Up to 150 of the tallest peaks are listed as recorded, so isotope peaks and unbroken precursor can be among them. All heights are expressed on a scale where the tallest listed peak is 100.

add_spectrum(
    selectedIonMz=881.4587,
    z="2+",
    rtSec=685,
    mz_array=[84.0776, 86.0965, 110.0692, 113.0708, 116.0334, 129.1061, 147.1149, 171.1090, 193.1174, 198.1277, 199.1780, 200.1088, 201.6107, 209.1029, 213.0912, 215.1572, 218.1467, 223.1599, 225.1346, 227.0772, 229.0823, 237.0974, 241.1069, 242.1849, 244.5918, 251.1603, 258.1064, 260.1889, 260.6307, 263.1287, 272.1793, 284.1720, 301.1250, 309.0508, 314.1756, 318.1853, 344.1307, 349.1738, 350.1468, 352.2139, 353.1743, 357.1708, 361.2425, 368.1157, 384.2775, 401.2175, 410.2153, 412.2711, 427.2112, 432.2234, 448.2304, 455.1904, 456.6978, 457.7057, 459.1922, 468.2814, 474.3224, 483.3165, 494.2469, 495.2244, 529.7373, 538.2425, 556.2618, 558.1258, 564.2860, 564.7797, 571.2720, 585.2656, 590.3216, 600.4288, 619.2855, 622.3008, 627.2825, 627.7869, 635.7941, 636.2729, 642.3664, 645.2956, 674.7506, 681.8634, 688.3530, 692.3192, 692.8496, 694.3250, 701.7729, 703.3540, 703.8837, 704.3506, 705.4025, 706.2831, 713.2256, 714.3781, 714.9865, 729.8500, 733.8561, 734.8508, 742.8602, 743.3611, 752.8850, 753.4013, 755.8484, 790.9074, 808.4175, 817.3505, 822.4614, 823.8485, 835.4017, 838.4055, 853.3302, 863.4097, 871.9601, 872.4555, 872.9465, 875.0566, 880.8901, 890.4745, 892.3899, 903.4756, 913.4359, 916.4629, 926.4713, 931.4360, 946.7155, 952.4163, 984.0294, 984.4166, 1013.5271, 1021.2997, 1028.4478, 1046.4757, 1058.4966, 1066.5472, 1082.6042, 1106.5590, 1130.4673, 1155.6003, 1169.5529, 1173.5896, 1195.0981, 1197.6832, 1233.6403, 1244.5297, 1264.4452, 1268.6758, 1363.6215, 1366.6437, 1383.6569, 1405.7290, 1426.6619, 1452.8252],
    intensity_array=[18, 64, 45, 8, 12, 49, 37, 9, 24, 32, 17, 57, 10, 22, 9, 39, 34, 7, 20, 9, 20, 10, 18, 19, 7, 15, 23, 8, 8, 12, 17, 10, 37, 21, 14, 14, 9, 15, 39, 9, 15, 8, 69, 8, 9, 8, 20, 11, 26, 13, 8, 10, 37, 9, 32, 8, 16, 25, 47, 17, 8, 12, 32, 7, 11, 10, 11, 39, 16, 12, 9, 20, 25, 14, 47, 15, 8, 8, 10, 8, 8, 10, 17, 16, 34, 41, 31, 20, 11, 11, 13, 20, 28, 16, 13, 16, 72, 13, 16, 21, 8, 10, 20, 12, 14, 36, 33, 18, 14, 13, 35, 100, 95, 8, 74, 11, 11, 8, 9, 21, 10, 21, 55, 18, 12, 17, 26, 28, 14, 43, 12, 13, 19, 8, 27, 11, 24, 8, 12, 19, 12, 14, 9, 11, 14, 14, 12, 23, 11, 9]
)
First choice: EQVHADHLQETITLK [0.99]
Monoisotopic mass: 1760.9057 Da
Intensity explained: 33%
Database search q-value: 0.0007
Termini: one end was not made by the enzyme
Annotation: 84.0776: imm. K-NH3, 86.0965: imm. L/I, 110.0692: imm. H, 147.1149: y1, 242.1849: y2-H2O, 258.1064: b2, 260.1889: y2, 357.1708: b3, 361.2425: y3, 474.3224: y4, 494.2469: b4, 529.7373: b9++, 585.2656: b10-H2O++, 590.3216: y10-H2O++, 635.7941: b11-H2O++, 636.2729: b11-NH3++, 692.3192: b12-H2O++, 692.8496: b12-NH3++, 703.3540: y12++, 742.8602: b13-H2O++, 743.3611: b13-H2O++ iso1, 752.8850: y13++, 808.4175: b14++, 817.3505: b7, 872.4555: prec-H2O++, 872.9465: prec-NH3++, 913.4359: b8-NH3, 1058.4966: b9, 1082.6042: y9, 1169.5529: b10-H2O, 1197.6832: y10, 1268.6758: y11, 1383.6569: b12-H2O, 1405.7290: y12

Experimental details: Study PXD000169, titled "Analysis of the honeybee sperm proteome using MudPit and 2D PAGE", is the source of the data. This one is from Apis mellifera. The protein sample was treated with trypsin for digestion.